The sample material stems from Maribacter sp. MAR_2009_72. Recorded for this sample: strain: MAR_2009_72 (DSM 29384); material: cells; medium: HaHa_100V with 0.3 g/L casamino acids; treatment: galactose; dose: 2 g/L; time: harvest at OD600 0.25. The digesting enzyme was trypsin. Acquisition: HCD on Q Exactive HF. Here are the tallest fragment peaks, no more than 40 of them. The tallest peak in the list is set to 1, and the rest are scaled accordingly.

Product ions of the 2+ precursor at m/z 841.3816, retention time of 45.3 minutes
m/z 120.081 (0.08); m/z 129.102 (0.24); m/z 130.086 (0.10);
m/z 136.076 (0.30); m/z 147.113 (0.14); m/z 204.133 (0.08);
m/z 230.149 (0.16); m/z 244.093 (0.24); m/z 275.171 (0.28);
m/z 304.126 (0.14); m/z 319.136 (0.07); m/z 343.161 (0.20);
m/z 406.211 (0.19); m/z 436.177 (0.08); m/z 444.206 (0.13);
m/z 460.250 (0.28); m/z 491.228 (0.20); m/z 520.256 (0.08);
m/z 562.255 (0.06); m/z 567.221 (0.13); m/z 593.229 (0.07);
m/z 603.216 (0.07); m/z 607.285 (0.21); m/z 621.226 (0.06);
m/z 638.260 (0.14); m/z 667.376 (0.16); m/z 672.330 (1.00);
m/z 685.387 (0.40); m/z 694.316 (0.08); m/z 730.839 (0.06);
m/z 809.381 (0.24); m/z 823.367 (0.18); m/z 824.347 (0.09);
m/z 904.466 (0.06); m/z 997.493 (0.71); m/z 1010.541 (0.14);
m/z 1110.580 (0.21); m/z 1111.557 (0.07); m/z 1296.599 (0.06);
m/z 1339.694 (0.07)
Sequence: ASYYNDFREM(+15.99)LEK
Posterior probability: 0.60
Measured neutral mass: 1680.749 Da
Fragment ions: 136.076: Imm-Y, 809.381: prec-CH4SO^2, 129.102: y1-H2O, 304.126: b3-H2O, 638.260: b10-H2O^2, 147.113: y1, 130.086: y1-NH3, 120.081: Imm-F